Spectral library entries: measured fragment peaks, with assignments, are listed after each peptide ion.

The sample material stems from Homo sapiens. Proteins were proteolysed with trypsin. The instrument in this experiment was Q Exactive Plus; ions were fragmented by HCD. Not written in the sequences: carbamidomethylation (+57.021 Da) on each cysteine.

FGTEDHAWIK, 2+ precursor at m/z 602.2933
(110.072 : 80) <immonium H>;
(120.081 : 999) <immonium F>;
(120.091 : 101);
(124.206 : 58);
(129.102 : 265) <y1-H2O>;
(130.087 : 252) <y1-NH3>;
(136.408 : 68);
(147.112 : 623) <y1>;
(177.101 : 98) <a2>;
(205.097 : 214) <b2>;
(229.997 : 76);
(260.141 : 66);
(260.197 : 258) <y2>;
(446.281 : 96) <y3>;
(491.245 : 160) <y8-H2O²⁺>;
(500.250 : 226) <y8²⁺>;
(517.313 : 162) <y4>;
(519.755 : 144) <y9-H2O²⁺>;
(528.757 : 400) <y9²⁺>;
(586.691 : 65);
(593.289 : 201) <precursor-H2O²⁺>;
(593.788 : 265) <precursor-NH3²⁺>;
(611.237 : 74);
(654.376 : 180) <y5>;
(659.275 : 80);
(740.299 : 77) <b7-H2O>;
(758.317 : 229) <b7>;
(769.401 : 174) <y6>;
(797.327 : 86);
(898.427 : 225) <y7>;
(910.405 : 122);
(944.396 : 270) <b8>;
(1000.498 : 127);
(1056.509 : 337) <y9>;
(1057.497 : 238);
(1058.474 : 86)
Conf.: firm

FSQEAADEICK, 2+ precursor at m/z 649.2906
(110.071 : 66);
(120.081 : 999) <immonium F>;
(129.102 : 283) <y1-H2O>;
(130.086 : 62) <y1-NH3>;
(136.076 : 112);
(147.113 : 194) <y1>;
(171.076 : 212);
(181.060 : 60);
(183.077 : 64);
(200.103 : 115);
(207.112 : 322) <a2>;
(216.098 : 227) <internal SQ>;
(219.080 : 466);
(235.108 : 195) <b2>;
(240.101 : 52);
(241.081 : 88);
(247.075 : 437);
(258.109 : 137) <internal QE>;
(307.143 : 450) <y2>;
(318.112 : 156);
(331.198 : 142);
(345.151 : 173) <b3-H2O>;
(416.180 : 52);
(420.226 : 165) <y3>;
(429.020 : 57);
(429.194 : 55) <internal ADEI>;
(481.261 : 134);
(487.211 : 46);
(487.299 : 57);
(489.773 : 69);
(492.208 : 75) <b4>;
(498.185 : 77);
(523.234 : 325) <y9-H2O²⁺>;
(524.228 : 67);
(525.292 : 142);
(533.201 : 47);
(549.269 : 199) <y4>;
(590.814 : 50);
(591.314 : 60);
(595.789 : 49);
(606.839 : 49);
(631.308 : 50);
(633.339 : 74);
(639.808 : 111);
(640.306 : 147);
(640.790 : 68);
(664.295 : 316) <y5>;
(665.309 : 68);
(722.372 : 68);
(735.336 : 575) <y6>;
(763.449 : 159);
(806.370 : 706) <y7>;
(850.477 : 666);
(917.402 : 104) <y8-H2O>;
(935.409 : 670) <y8>;
(961.522 : 56);
(965.447 : 68);
(966.459 : 68);
(978.533 : 249);
(1046.437 : 217) <y9-NH3>;
(1049.565 : 191);
(1063.469 : 133) <y9>;
(1064.496 : 100);
(1150.500 : 219) <y10>
Conf.: firm

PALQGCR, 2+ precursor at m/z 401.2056
(112.087 : 16) <immonium R-NH3>;
(129.102 : 19);
(136.075 : 12);
(141.102 : 625) <a2>;
(157.134 : 33) <internal AL-CO>;
(158.092 : 20) <y1-NH3>;
(169.097 : 704) <b2>;
(175.119 : 83) <y1>;
(185.128 : 15) <internal AL>;
(218.059 : 17) <internal GC>;
(242.149 : 24) <internal LQ>;
(254.186 : 11) <a3>;
(260.619 : 12) <y4²⁺>;
(270.144 : 15);
(282.181 : 94) <b3>;
(299.208 : 18);
(307.666 : 12);
(317.160 : 24) <y5²⁺>;
(318.122 : 23) <y2-NH3>;
(329.091 : 15);
(335.149 : 17) <y2>;
(375.143 : 46) <y3-NH3>;
(382.245 : 11) <a4>;
(392.171 : 264) <y3>;
(392.691 : 18) <precursor-NH3²⁺>;
(410.238 : 21) <b4>;
(485.191 : 16);
(502.217 : 36) <y4-H2O>;
(503.203 : 99) <y4-NH3>;
(520.229 : 471) <y4>;
(542.307 : 10);
(576.318 : 12);
(598.275 : 22);
(599.270 : 14);
(616.289 : 29) <y5-NH3>;
(633.313 : 940) <y5>;
(687.323 : 54) <y6-NH3>;
(690.362 : 14);
(704.350 : 999) <y6>;
(714.329 : 17)
Conf.: firm

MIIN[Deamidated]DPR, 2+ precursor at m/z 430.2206
(110.071 : 102);
(116.071 : 22);
(120.081 : 63);
(129.102 : 114);
(130.087 : 39);
(136.075 : 33);
(143.118 : 20);
(147.113 : 35);
(157.134 : 30);
(158.092 : 22) <y1-NH3>;
(169.134 : 60);
(172.115 : 165);
(175.119 : 116) <y1>;
(183.113 : 22);
(185.127 : 19);
(187.145 : 60);
(193.109 : 19);
(199.181 : 51) <internal II-CO>;
(201.124 : 26) <internal IN[Deamidated]-CO>;
(217.137 : 651) <a2>;
(227.176 : 23) <internal II>;
(229.119 : 33) <internal IN[Deamidated]>;
(245.132 : 149) <b2>;
(255.147 : 42) <y2-NH3>;
(260.198 : 19);
(269.108 : 29);
(272.172 : 999) <y2>;
(289.163 : 18);
(316.659 : 30);
(344.146 : 59) <internal IN[Deamidated]D>;
(358.159 : 16);
(358.213 : 21) <b3>;
(387.201 : 34) <y3>;
(389.694 : 16);
(425.668 : 18);
(427.228 : 15);
(502.226 : 62) <y4>;
(517.271 : 22);
(518.299 : 18);
(528.189 : 53);
(532.071 : 18);
(533.283 : 22);
(599.282 : 16);
(614.329 : 17);
(615.310 : 239) <y5>;
(617.345 : 22);
(630.361 : 25);
(632.307 : 24);
(643.391 : 20);
(644.393 : 22);
(645.387 : 17);
(646.332 : 17);
(648.312 : 42);
(660.389 : 51);
(661.396 : 77);
(662.391 : 35);
(673.373 : 22);
(728.394 : 56) <y6>;
(730.388 : 21);
(745.385 : 54);
(760.446 : 36);
(761.462 : 19);
(763.342 : 24);
(779.690 : 15)
Conf.: firm

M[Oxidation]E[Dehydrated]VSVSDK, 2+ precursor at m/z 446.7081
(110.072 : 49);
(120.081 : 108);
(129.102 : 589) <y1-H2O>;
(130.086 : 305) <y1-NH3>;
(131.118 : 192);
(136.076 : 190);
(142.123 : 44);
(147.113 : 612) <y1>;
(157.134 : 75);
(158.093 : 64);
(159.113 : 47);
(175.119 : 241);
(186.124 : 118);
(187.109 : 84);
(187.144 : 84);
(188.074 : 174);
(203.048 : 154);
(204.134 : 999);
(215.138 : 61);
(225.122 : 69);
(226.124 : 133);
(229.131 : 90);
(231.044 : 189);
(233.095 : 414);
(242.150 : 303);
(243.153 : 363);
(246.156 : 415);
(261.090 : 421);
(262.139 : 237) <y2>;
(299.173 : 65);
(300.177 : 112);
(314.182 : 43);
(315.184 : 93);
(316.171 : 131);
(322.188 : 141);
(331.162 : 65) <y3-H2O>;
(332.194 : 124);
(333.195 : 240);
(344.164 : 58);
(349.172 : 352) <y3>;
(394.215 : 66);
(399.134 : 55);
(411.244 : 416);
(428.254 : 181);
(437.707 : 54) <precursor-H2O²⁺>;
(438.214 : 100);
(516.250 : 63) <a5>;
(535.272 : 573) <y5>;
(544.243 : 149) <b5>;
(547.247 : 55);
(603.285 : 41);
(613.266 : 54) <b6-H2O>;
(631.271 : 121) <b6>;
(634.340 : 883) <y6>;
(675.370 : 42);
(678.353 : 52);
(680.298 : 320);
(707.370 : 67);
(736.339 : 66);
(745.371 : 101) <y7>;
(746.297 : 401) <b7>;
(763.384 : 503);
(764.309 : 93);
(781.347 : 265)
Conf.: good